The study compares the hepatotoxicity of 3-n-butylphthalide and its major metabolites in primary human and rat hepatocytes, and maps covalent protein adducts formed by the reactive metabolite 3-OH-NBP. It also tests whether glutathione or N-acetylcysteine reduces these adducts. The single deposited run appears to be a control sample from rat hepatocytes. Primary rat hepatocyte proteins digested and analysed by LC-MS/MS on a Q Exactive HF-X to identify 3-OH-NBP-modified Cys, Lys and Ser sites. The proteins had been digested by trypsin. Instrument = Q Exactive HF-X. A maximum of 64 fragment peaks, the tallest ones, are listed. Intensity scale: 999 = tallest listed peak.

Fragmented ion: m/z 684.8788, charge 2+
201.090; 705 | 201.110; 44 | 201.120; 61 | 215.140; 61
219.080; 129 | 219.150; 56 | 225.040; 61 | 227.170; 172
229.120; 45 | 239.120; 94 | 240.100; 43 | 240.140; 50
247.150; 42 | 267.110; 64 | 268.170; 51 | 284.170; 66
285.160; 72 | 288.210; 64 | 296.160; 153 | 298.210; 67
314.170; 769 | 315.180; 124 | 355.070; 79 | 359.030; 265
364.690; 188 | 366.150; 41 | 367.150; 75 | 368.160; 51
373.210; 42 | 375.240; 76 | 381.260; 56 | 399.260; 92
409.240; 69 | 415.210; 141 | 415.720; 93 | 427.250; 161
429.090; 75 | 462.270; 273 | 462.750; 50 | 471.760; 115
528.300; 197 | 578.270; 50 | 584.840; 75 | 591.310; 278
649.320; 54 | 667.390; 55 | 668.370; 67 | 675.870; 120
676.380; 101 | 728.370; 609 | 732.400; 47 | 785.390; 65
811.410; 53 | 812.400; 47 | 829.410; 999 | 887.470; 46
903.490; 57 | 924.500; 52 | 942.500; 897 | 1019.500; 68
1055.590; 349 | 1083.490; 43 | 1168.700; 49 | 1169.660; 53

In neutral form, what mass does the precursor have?
1367.743 Da, i.e. (m/z − 1.00728) × 2.

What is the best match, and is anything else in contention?
EALLLTHESSIR, probability 0.99

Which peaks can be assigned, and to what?
375.240	y3
462.270	y4
591.310	y5
728.370	y6
364.690	y6²⁺
829.410	y7
415.210	y7²⁺
942.500	y8
471.760	y8²⁺
1055.590	y9
528.300	y9²⁺
584.840	y10²⁺
201.090	b2
314.170	b3
427.250	b4
811.410	y7-H2O
812.400	y7-NH3
924.500	y8-H2O
462.750	y8-H2O²⁺
296.160	b3-H2O
409.240	b4-H2O
399.260	a4
675.870	parent-H2O²⁺
215.140	internal LT
267.110	internal HE
368.160	internal THE

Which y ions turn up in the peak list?
y3, y4, y5, y6, y7, y8, y9 and y10.